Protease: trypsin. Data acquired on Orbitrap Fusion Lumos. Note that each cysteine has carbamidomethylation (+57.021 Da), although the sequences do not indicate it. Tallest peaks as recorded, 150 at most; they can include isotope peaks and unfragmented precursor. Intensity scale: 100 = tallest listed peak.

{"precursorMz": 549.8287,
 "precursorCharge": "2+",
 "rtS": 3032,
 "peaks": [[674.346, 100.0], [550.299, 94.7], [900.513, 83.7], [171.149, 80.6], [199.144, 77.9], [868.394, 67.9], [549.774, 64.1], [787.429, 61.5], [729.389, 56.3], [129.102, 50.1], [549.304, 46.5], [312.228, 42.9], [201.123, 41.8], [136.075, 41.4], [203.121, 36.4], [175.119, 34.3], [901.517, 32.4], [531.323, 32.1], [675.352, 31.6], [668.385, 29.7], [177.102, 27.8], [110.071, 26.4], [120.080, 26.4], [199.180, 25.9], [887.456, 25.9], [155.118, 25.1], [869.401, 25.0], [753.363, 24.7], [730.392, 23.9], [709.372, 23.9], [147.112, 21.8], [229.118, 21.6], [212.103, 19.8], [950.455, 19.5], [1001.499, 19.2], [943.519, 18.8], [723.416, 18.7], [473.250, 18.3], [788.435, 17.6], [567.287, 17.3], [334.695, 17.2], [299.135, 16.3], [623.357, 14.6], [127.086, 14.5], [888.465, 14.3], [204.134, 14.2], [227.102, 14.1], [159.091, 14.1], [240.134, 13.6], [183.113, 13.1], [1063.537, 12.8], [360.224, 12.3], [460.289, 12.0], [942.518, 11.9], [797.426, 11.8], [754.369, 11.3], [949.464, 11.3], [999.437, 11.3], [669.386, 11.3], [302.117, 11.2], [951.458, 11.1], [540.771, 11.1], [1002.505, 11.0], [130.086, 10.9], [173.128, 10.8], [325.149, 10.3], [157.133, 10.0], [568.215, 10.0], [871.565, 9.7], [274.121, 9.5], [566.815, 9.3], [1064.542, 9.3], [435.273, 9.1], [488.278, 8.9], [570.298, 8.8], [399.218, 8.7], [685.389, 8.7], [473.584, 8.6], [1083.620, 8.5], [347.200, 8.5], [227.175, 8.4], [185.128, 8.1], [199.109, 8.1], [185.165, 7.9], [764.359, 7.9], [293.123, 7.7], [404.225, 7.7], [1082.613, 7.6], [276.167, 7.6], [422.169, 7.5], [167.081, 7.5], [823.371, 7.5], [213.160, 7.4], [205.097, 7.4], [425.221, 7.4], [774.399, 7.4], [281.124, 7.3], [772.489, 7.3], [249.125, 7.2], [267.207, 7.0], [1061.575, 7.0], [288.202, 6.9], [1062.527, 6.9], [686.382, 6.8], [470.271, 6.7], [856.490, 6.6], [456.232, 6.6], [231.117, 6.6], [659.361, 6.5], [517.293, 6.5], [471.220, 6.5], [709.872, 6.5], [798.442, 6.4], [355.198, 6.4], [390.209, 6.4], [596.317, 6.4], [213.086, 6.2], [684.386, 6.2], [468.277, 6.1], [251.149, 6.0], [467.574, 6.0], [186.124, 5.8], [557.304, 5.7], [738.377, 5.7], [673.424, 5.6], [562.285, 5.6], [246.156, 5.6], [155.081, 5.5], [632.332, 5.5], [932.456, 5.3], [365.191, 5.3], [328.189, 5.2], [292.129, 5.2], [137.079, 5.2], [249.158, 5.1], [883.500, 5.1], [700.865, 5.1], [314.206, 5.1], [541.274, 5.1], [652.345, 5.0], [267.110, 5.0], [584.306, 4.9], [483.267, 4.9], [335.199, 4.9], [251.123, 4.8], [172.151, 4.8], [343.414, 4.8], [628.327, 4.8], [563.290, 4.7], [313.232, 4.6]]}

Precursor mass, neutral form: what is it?
In daltons, 1097.643, from (m/z − 1.00728) × 2.

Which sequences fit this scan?
1) VVLIGEQGVGK | secure

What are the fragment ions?
129.102 = y1-H2O, 130.086 = y1-NH3, 147.112 = y1, 171.149 = a2, 172.151 = a2 isotope, 186.124 = y2-H2O, 199.144 = b2, 204.134 = y2, 312.228 = b3, 313.232 = b3 isotope, 360.224 = y4, 488.278 = y5, 674.346 = y7, 675.352 = y7 isotope, 787.429 = y8, 788.435 = y8 isotope, 900.513 = y9, 901.517 = y9 isotope
Likely co-fragmented peptide: VMDWYQTR (2+), giving 175.119 = y1, 231.117 = b2, 276.167 = y2, 404.225 = y3, 567.287 = y4, 753.363 = y5, 868.394 = y6, 999.437 = y7